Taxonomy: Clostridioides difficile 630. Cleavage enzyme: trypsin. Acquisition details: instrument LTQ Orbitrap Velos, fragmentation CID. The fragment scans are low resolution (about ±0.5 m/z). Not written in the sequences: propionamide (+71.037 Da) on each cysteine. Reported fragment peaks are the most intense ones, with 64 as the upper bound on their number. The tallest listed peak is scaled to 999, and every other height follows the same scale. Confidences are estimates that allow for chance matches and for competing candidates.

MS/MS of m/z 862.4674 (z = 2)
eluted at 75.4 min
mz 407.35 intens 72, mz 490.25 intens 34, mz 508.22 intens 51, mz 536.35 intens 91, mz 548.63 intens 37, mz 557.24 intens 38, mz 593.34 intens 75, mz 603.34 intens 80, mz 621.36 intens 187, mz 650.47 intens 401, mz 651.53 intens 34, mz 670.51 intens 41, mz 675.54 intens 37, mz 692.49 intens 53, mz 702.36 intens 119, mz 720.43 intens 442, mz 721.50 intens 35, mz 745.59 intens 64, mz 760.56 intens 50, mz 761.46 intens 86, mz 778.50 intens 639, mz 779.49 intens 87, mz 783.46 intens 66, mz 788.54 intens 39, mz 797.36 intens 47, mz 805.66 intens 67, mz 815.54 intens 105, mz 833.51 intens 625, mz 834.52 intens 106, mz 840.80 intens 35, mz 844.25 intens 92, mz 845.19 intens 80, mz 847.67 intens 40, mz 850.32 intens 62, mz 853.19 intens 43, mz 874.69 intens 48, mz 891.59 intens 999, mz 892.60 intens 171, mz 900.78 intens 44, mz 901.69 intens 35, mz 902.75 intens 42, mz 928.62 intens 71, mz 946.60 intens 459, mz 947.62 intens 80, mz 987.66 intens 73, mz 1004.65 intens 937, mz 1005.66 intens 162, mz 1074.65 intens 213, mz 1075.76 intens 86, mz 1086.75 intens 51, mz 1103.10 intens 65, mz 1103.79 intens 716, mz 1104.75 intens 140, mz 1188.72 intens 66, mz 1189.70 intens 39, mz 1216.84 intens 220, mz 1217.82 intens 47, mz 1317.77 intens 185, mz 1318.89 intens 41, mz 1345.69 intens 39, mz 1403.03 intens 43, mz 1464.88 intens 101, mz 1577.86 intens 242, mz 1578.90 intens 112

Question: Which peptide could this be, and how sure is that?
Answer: AYSGEIVILQNEFLK
ID confidence: 99%

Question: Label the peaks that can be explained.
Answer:
y3 407.35
y4 536.35
y5 650.47
y6 778.50
y7 891.59
y8 1004.65
y9 1103.79
y10 1216.84
y13 2+ 745.59
b5 508.22
b6 621.36
b7 720.43
b8 833.51
b9 946.60
b10 1074.65
b11 1188.72
b12 1317.77
b13 1464.88
b14 1577.86
y6-H2O 760.56
y6-NH3 761.46
y8-NH3 987.66
y9-NH3 1086.75
b5-H2O 490.25
b6-H2O 603.34
b8-H2O 815.54
b9-H2O 928.62
a6 593.34
a7 692.49
b7-H2O or y12 2+ 702.36
y5 iso1 651.53
b7 iso1 721.50
y6 iso1 779.49
b8 iso1 834.52
y7 iso1 892.60
b9 iso1 947.62
y8 iso1 1005.66
b10 iso1 1075.76
y9 iso1 1104.75
b11 iso1 1189.70
y10 iso1 1217.82
b12 iso1 1318.89
b14 iso1 1578.90

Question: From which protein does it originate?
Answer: Tetracycline resistance protein Tn5397 (tetM, Q188V1), residues 308 to 322.

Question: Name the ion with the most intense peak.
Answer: The peak at m/z 891.59 is the ion y7, which here means the last 7 residues (LQNEFLK), charge 1+.

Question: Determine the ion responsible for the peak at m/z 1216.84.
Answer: At m/z 1216.84 the ion is y10, which denotes the last 10 residues (IVILQNEFLK), charge 1+.